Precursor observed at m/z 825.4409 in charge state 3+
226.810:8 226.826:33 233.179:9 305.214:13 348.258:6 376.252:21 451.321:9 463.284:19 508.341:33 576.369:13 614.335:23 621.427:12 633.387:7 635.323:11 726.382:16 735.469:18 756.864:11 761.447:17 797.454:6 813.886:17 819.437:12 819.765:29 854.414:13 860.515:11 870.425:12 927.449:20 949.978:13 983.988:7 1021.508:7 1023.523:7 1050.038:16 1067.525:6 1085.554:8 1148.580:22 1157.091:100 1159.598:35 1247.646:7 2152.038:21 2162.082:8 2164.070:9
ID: unassigned

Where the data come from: Proteolysis was carried out with trypsin. Note that the instrument was Orbitrap Fusion Lumos.